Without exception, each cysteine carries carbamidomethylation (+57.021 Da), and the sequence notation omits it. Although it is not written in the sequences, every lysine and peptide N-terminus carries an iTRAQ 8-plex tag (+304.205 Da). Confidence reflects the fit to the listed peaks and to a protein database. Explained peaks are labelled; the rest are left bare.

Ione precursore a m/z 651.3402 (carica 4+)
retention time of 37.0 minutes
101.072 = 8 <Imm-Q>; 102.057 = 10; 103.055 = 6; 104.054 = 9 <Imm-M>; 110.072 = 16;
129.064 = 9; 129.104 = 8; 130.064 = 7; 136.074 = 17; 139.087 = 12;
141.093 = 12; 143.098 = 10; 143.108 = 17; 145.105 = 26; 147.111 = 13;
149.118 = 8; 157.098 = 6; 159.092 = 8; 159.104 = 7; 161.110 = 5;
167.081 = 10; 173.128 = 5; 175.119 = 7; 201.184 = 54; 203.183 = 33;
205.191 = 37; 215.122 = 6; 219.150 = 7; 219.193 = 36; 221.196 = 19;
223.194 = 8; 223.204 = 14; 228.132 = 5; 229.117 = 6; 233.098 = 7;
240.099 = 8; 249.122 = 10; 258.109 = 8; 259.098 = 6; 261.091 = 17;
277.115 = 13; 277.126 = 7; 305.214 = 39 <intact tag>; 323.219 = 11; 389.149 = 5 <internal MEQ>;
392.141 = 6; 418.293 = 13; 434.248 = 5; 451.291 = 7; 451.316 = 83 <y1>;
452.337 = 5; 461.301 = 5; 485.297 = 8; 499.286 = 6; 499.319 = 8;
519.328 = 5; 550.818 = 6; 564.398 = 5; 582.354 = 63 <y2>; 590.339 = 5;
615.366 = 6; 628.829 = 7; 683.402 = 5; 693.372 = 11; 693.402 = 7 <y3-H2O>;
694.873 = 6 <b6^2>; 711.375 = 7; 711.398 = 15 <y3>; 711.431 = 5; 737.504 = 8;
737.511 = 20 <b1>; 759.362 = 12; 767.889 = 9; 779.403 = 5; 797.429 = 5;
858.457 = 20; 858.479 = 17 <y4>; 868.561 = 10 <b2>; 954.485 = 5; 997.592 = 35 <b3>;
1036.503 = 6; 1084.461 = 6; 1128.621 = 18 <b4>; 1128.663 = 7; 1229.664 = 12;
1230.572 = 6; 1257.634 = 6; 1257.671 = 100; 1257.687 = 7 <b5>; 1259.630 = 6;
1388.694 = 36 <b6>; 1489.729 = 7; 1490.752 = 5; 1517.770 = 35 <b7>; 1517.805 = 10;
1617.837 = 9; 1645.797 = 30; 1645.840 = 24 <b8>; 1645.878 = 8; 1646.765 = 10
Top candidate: KMEMEMEQVFEMK
ID confidence: 99%
Formula: C92[13C]21H188N25[15N]3O32S4 | Theoretical neutral mass: 2601.3443 Da | Matched intensity: 32% | Bond coverage: 12 of 12 | Protein match: Septin (SEPTIN7, A0ABI7WMC4) | Species: Felis catus | Measured neutral mass: 2601.332 Da

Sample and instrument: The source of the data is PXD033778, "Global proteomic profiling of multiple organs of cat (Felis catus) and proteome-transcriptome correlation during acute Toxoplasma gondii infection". Taxon: Felis catus. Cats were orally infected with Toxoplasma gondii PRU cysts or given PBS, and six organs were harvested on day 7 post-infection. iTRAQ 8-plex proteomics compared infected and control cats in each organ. Conditions of this sample: time: 7 days post-infection. For digestion, trypsin was used. The measurements were made on TripleTOF 5600.